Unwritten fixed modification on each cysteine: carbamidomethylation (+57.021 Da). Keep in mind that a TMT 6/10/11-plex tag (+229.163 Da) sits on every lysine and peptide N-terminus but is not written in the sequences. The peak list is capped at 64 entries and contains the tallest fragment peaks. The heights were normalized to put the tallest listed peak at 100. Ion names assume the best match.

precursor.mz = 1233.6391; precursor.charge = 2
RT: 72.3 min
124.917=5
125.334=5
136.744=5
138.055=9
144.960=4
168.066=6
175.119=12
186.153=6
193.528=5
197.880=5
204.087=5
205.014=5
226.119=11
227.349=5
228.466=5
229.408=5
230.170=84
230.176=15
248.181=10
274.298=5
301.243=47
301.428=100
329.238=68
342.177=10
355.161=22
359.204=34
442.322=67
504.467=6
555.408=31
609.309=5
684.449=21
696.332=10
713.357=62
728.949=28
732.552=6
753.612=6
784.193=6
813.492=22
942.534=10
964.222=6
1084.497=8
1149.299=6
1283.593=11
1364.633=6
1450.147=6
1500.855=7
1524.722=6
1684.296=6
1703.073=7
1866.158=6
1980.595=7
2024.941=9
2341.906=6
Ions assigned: 175.119 y1 +R, 359.204 y3 +PS, 713.357 y6 +PQE, 1084.497 y10, 1283.593 y13 +AGA, 2024.941 y20, 329.238 b1 +V, 442.322 b2 +L, 555.408 b3 +L, 684.449 b4 +E, 813.492 b5 +E, 942.534 b6 +E, 342.177 y3-NH3, 696.332 y6-NH3, 301.243 a1, 226.119 internal-PQ, 355.161 internal-EPQ, 230.170 tag ion
Shortlist:
- VLLEEEGLAAGAGQGEPQEPSR (confidence 0.99)
Chemical formula: C102[13C]4H173N28[15N]O38
Monoisotopic mass: 2465.2601 Da
Share of listed intensity explained: 62%
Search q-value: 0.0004
Protein match: 182 kDa tankyrase-1-binding protein (Tnks1bp1, P58871)
Observed mass: 2465.264 Da

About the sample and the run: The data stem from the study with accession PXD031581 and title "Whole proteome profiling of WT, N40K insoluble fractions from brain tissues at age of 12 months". The sample originates from Mus musculus. Recorded for this sample: run type: fraction series; material: hippocampus; time: 12 months of age; extract: RIPA-insoluble fraction (8 M urea, 2% SDS); tmt mix: wild type and N40K transgenic; fraction: 29. The proteins underwent trypsin digestion. Tandem mass spectra were obtained on Q Exactive HF by means of HCD fragmentation.